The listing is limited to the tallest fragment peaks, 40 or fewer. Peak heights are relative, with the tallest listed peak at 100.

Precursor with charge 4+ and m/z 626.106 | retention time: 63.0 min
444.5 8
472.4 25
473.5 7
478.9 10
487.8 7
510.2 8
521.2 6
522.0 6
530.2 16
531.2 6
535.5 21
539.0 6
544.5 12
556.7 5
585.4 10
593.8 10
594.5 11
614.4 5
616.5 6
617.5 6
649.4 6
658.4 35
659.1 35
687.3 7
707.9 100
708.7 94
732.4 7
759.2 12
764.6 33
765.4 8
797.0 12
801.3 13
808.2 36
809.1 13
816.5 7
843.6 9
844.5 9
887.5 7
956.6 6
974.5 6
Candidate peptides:
- INKFLAEASLVEQPFVKDPEVK (high)
Mods: none; Precursor neutral mass: 2500.395 Da; Order not fixed by the main ion series: N2-L5, V11-D18, P19-K22
Annotation:
444.5: b8(2+)
472.4: y4
473.5: y4 13C
487.8: b9(2+)
510.2: y13(3+)
544.5: b10(2+)
593.8: b11(2+) or y10(2+)
616.5: b5
658.4: y11(2+) or b12(2+)
687.3: b6
707.9: y12(2+)
764.6: y13(2+)
797.0: y21(3+)
808.2: y14(2+)
816.5: b7
843.6: y15(2+)
887.5: b8
956.6: b9-H2O
974.5: b9

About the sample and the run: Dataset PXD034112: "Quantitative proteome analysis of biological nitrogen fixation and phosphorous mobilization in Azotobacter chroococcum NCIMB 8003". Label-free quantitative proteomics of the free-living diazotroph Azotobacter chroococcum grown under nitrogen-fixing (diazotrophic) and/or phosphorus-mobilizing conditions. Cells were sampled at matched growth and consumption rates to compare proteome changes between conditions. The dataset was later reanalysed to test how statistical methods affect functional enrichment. Sample details: organism: Azotobacter chroococcum; strain: NCIMB 8003; material: cells. Digestion: trypsin. Spectra were acquired by CID fragmentation; the instrument was Orbitrap Fusion. Expect fragment mass errors of up to 0.5 m/z.